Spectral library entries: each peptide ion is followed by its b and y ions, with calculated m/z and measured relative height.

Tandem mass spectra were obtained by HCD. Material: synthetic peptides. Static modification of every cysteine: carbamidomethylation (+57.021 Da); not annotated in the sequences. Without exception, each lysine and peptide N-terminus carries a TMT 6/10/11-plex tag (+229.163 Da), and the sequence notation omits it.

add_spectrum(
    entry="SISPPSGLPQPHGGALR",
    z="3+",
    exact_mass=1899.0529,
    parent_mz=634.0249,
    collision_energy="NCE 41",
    data=[(175.119, 20, "y(1)"), (288.203, 2, "y(2)"), (305.675, 24, "y(6)(2+)"), (317.202, 23, "b(1)"), (354.201, 7, "y(7)(2+)"), (359.240, 1, "y(3)"), (416.262, 5, "y(4)"), (430.286, 34, "b(2)"), (466.757, 1, "y(9)(2+)"), (473.283, 32, "y(5)"), (517.318, 100, "b(3)"), (610.342, 15, "y(6)"), (614.371, 3, "b(4)"), (692.378, 1, "y(14)(2+)"), (707.395, 77, "y(7)"), (798.456, 10, "b(6)"), (835.453, 6, "y(8)"), (855.477, 43, "b(7)"), (932.506, 37, "y(9)"), (968.561, 10, "b(8)"), (1102.612, 2, "y(11)"), (1189.644, 2, "y(12)"), (1286.696, 3, "y(13)")]
)

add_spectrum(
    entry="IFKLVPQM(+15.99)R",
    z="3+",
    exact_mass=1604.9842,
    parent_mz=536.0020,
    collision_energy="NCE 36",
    data=[(175.119, 22, "y(1)"), (343.254, 12, "b(1)"), (424.294, 17, "b(3)(2+)"), (480.836, 46, "b(4)(2+)"), (490.323, 4, "b(2)"), (530.370, 100, "b(5)(2+)"), (547.266, 7, "y(4)"), (578.897, 3, "b(6)(2+)"), (632.376, 6, "y(8)(2+)"), (642.926, 24, "b(7)(2+)"), (716.444, 3, "b(8)(2+)"), (960.665, 1, "b(4)"), (1059.733, 6, "b(5)")]
)

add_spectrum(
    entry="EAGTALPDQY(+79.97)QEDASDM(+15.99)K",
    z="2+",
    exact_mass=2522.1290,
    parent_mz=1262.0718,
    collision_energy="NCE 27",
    data=[(359.213, 14, "b(1)"), (376.276, 6, "y(1)"), (430.250, 9, "b(2)"), (487.271, 6, "b(3)"), (523.311, 33, "y(2)"), (588.319, 10, "b(4)"), (659.356, 26, "b(5)"), (725.370, 8, "y(4)"), (772.440, 100, "b(6)"), (796.407, 26, "y(5)"), (876.355, 6, "y(12)(2+)"), (911.434, 5, "y(6)"), (984.520, 29, "b(8)"), (1040.477, 3, "y(7)"), (1112.578, 5, "b(9)"), (1539.624, 8, "y(10)"), (1727.736, 12, "b(13)"), (1751.703, 30, "y(12)"), (1864.787, 6, "y(13)")]
)

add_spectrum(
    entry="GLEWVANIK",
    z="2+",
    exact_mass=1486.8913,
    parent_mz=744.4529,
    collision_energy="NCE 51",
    data=[(287.192, 74, "b(1)"), (376.276, 20, "y(1)"), (400.276, 49, "b(2)"), (489.360, 6, "y(2)"), (529.318, 100, "b(3)"), (603.403, 3, "y(3)"), (674.440, 4, "y(4)"), (715.398, 25, "b(4)"), (814.466, 7, "b(5)"), (885.503, 2, "b(6)")]
)

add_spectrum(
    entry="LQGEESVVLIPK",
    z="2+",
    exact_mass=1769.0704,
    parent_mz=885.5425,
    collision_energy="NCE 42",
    data=[(343.254, 27, "b(1)"), (376.276, 21, "y(1)"), (471.313, 21, "b(2)"), (473.328, 100, "y(2)"), (528.334, 9, "b(3)"), (586.413, 7, "y(3)"), (657.377, 20, "b(4)"), (699.497, 3, "y(4)"), (786.419, 20, "b(5)"), (798.565, 2, "y(5)"), (873.452, 41, "b(6)"), (972.520, 32, "b(7)"), (1071.588, 30, "b(8)"), (1184.672, 10, "b(9)"), (1297.756, 1, "b(10)")]
)